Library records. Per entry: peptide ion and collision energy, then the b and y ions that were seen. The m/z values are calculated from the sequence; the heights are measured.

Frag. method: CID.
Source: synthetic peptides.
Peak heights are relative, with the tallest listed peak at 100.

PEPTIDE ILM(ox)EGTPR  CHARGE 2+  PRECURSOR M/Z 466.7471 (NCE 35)
<peaks>
175.119 = 5 = y1
215.624 = 1 = y4²⁺
227.175 = 25 = b2
272.172 = 20 = y2
280.145 = 1 = y5²⁺
353.663 = 67 = y6²⁺
373.219 = 12 = y3
374.211 = 16 = b3
410.205 = 34 = y7²⁺
430.241 = 27 = y4
503.253 = 12 = b4
559.283 = 46 = y5
560.275 = 17 = b5
661.323 = 8 = b6
706.319 = 100 = y6
758.375 = 3 = b7
819.403 = 7 = y7
</peaks>

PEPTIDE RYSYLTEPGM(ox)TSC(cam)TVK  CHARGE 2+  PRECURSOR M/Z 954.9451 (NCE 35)
<peaks>
320.172 = 1 = b2
347.229 = 1 = y3
407.204 = 1 = b3
450.202 = 1 = y8²⁺
507.260 = 2 = y4
534.261 = 1 = b9²⁺
563.249 = 3 = y10²⁺
570.267 = 3 = b4
594.292 = 2 = y5
658.303 = 1 = b11²⁺
670.315 = 1 = y12²⁺
683.351 = 9 = b5
695.339 = 3 = y6
784.399 = 9 = b6
795.363 = 1 = y14²⁺
832.358 = 5 = b14²⁺
842.375 = 1 = y7
899.396 = 4 = y8
913.441 = 100 = b7
996.449 = 40 = y9
1010.494 = 1 = b8
1067.516 = 2 = b9
1125.491 = 2 = y10
1214.551 = 5 = b10
1226.539 = 5 = y11
1315.599 = 1 = b11
1339.623 = 2 = y12
1402.631 = 3 = b12
1502.687 = 1 = y13
1562.661 = 2 = b13
1663.709 = 2 = b14
1752.782 = 1 = y15
1762.777 = 3 = b15
</peaks>

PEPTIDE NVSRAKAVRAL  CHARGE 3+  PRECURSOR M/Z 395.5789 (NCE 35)
<peaks>
132.102 = 2 = y1
203.139 = 1 = y2
214.119 = 7 = b2
229.658 = 1 = y4²⁺
264.648 = 1 = b5²⁺
265.176 = 3 = y5²⁺
301.151 = 1 = b3
328.696 = 2 = b6²⁺
329.224 = 2 = y6²⁺
359.240 = 3 = y3
364.214 = 3 = b7²⁺
364.742 = 2 = y7²⁺
413.748 = 1 = b8²⁺
457.252 = 1 = b4
458.309 = 6 = y4
486.309 = 100 = y9²⁺
491.799 = 1 = b9²⁺
527.317 = 16 = b10²⁺
528.289 = 10 = b5
529.346 = 18 = y5
535.843 = 9 = y10²⁺
656.384 = 2 = b6
657.441 = 1 = y6
727.421 = 1 = b7
728.478 = 1 = y7
826.489 = 1 = b8
884.579 = 1 = y8
</peaks>

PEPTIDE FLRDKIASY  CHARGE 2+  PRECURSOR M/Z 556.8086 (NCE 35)
<peaks>
182.081 = 27 = y1
261.160 = 4 = b2
266.648 = 1 = b4²⁺
269.113 = 57 = y2
330.695 = 2 = b5²⁺
340.150 = 10 = y3
387.237 = 18 = b6²⁺
417.261 = 15 = b3
422.756 = 55 = b7²⁺
453.234 = 3 = y4
466.272 = 100 = b8²⁺
483.274 = 4 = y8²⁺
532.288 = 22 = b4
581.329 = 7 = y5
660.383 = 37 = b5
696.356 = 8 = y6
773.467 = 75 = b6
844.504 = 96 = b7
852.457 = 9 = y7
931.536 = 5 = b8
965.541 = 1 = y8
</peaks>